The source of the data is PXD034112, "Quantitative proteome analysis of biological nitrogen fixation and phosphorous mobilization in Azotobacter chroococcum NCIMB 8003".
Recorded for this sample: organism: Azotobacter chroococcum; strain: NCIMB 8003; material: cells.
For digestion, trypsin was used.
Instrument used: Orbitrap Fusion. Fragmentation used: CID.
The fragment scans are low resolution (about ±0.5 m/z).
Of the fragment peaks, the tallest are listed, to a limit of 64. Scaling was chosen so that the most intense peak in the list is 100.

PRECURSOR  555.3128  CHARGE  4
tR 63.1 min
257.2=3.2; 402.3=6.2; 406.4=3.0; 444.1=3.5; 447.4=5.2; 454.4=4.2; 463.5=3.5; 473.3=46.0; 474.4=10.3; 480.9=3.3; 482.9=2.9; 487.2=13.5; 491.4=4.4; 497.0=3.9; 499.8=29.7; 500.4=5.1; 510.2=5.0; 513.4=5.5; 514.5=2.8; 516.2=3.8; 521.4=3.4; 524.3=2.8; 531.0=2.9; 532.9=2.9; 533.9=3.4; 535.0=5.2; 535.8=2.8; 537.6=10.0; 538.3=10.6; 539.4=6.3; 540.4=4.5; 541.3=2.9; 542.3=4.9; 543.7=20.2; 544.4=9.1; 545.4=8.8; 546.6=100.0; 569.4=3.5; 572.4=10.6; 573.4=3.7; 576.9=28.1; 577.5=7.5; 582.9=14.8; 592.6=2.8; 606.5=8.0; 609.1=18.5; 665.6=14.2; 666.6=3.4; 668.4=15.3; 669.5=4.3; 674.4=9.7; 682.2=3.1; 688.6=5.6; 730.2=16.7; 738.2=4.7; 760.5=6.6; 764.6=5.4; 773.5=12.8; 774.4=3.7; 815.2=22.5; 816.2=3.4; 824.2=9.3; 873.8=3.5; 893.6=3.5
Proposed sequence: RVEGDRLVYQLESTVAQVR
Reliability: 99%
Mods: none
Error: +16.0 ppm
Share of listed intensity explained: 34%
Backbone bonds with an ion: 7 of 18
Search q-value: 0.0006
Observed mass: 2217.222 Da
Matched peaks:
257.2=3.2 unknown; 402.3=6.2 y3; 406.4=3.0 unknown; 444.1=3.5 unknown; 447.4=5.2 unknown; 454.4=4.2 unknown; 463.5=3.5 unknown; 473.3=46.0 y4; 474.4=10.3 y4 iso1; 480.9=3.3 unknown; 482.9=2.9 unknown; 487.2=13.5 b12^3; 491.4=4.4 unknown; 497.0=3.9 unknown; 499.8=29.7 unknown; 500.4=5.1 unknown; 510.2=5.0 unknown; 513.4=5.5 unknown; 514.5=2.8 unknown; 516.2=3.8 unknown; 521.4=3.4 unknown; 524.3=2.8 unknown; 531.0=2.9 unknown; 532.9=2.9 unknown; 533.9=3.4 unknown; 535.0=5.2 unknown; 535.8=2.8 unknown; 537.6=10.0 unknown; 538.3=10.6 unknown; 539.4=6.3 unknown; 540.4=4.5 unknown; 541.3=2.9 unknown; 542.3=4.9 unknown; 543.7=20.2 unknown; 544.4=9.1 unknown; 545.4=8.8 unknown; 546.6=100.0 unknown; 569.4=3.5 unknown; 572.4=10.6 y5; 573.4=3.7 y5 iso1; 576.9=28.1 unknown; 577.5=7.5 unknown; 582.9=14.8 b15^3; 592.6=2.8 unknown; 606.5=8.0 unknown; 609.1=18.5 b10^2; 665.6=14.2 b11^2; 666.6=3.4 unknown; 668.4=15.3 unknown; 669.5=4.3 unknown; 674.4=9.7 unknown; 682.2=3.1 unknown; 688.6=5.6 unknown; 730.2=16.7 b12^2; 738.2=4.7 unknown; 760.5=6.6 y7; 764.6=5.4 unknown; 773.5=12.8 b13^2; 774.4=3.7 unknown; 815.2=22.5 b14-18^2; 816.2=3.4 unknown; 824.2=9.3 b14^2; 873.8=3.5 unknown; 893.6=3.5 unknown